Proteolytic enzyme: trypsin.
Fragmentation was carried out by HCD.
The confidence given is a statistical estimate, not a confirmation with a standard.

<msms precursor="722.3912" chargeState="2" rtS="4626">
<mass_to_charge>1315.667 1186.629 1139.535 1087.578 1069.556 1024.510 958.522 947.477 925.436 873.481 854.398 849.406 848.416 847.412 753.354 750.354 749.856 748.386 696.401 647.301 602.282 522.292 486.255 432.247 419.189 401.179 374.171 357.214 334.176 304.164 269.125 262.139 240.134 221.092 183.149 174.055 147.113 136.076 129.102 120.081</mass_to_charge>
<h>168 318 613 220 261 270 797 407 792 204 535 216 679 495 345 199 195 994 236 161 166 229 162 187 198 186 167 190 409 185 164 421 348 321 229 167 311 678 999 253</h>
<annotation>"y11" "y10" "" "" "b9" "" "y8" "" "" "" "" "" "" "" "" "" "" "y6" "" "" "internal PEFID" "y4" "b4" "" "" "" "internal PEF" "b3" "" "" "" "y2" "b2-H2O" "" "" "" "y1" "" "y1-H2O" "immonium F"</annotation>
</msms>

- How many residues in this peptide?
  Its length is 12 residues.

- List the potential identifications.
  {"KEVEPIPEFIDK": "high"}

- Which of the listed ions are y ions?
  y1, y2, y4, y6, y8, y10 and y11.

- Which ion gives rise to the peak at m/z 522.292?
  Ion y4 is the peak at m/z 522.292: the last 4 residues (FIDK), charge 1+.

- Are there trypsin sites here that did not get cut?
  Count: 1. Location: after K1.